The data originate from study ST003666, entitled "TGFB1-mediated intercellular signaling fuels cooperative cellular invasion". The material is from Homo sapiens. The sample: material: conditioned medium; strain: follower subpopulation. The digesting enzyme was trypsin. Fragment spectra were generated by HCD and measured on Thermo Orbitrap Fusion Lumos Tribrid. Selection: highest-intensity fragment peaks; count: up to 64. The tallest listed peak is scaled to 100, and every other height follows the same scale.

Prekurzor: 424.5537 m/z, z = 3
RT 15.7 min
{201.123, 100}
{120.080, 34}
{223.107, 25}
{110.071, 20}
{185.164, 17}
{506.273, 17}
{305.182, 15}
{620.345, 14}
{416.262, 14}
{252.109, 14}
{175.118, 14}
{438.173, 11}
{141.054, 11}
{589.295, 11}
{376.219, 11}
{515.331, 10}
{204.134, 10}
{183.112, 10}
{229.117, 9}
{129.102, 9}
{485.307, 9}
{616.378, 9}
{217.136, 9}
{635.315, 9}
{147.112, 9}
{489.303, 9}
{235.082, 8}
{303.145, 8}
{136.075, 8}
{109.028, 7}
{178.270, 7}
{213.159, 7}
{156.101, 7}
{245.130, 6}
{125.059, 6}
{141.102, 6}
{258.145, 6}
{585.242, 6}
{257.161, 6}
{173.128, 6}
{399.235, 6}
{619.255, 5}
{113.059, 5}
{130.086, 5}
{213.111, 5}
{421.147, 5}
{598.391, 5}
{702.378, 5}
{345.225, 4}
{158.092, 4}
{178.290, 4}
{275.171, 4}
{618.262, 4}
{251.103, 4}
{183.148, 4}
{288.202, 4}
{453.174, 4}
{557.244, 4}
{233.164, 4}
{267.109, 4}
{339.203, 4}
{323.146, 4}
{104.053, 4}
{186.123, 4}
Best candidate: NHADFATVQLR
Match confidence: confident, 99%
Formula: C55H86N18O17; Monoisotopic mass: 1270.6418 Da; Share of listed intensity explained: 27%; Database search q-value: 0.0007; Protein match: Laminin subunit alpha-2 (LAMA2, P24043); Position in protein: 2809-2819; Taxon: Homo sapiens; Neutral mass: 1270.639 Da; Residues whose order the peaks leave open: N1-H2
Labelled peaks:
{201.123, 100} [unassigned]
{120.080, 34} [imm(F)]
{223.107, 25} [unassigned]
{110.071, 20} [imm(H)]
{185.164, 17} [unassigned]
{506.273, 17} [unassigned]
{305.182, 15} [unassigned]
{620.345, 14} [unassigned]
{416.262, 14} [y3]
{252.109, 14} [b2]
{175.118, 14} [y1]
{438.173, 11} [b4]
{141.054, 11} [unassigned]
{589.295, 11} [unassigned]
{376.219, 11} [unassigned]
{515.331, 10} [y4]
{204.134, 10} [unassigned]
{183.112, 10} [unassigned]
{229.117, 9} [unassigned]
{129.102, 9} [unassigned]
{485.307, 9} [unassigned]
{616.378, 9} [y5]
{217.136, 9} [unassigned]
{635.315, 9} [unassigned]
{147.112, 9} [unassigned]
{489.303, 9} [unassigned]
{235.082, 8} [b2-NH3]
{303.145, 8} [unassigned]
{136.075, 8} [unassigned]
{109.028, 7} [unassigned]
{178.270, 7} [unassigned]
{213.159, 7} [unassigned]
{156.101, 7} [unassigned]
{245.130, 6} [unassigned]
{125.059, 6} [unassigned]
{141.102, 6} [unassigned]
{258.145, 6} [unassigned]
{585.242, 6} [b5]
{257.161, 6} [unassigned]
{173.128, 6} [unassigned]
{399.235, 6} [y3-NH3]
{619.255, 5} [unassigned]
{113.059, 5} [unassigned]
{130.086, 5} [unassigned]
{213.111, 5} [unassigned]
{421.147, 5} [b4-NH3]
{598.391, 5} [unassigned]
{702.378, 5} [unassigned]
{345.225, 4} [unassigned]
{158.092, 4} [y1-NH3]
{178.290, 4} [unassigned]
{275.171, 4} [unassigned]
{618.262, 4} [unassigned]
{251.103, 4} [unassigned]
{183.148, 4} [unassigned]
{288.202, 4} [y2]
{453.174, 4} [unassigned]
{557.244, 4} [a5]
{233.164, 4} [unassigned]
{267.109, 4} [unassigned]
{339.203, 4} [unassigned]
{323.146, 4} [b3]
{104.053, 4} [unassigned]
{186.123, 4} [unassigned]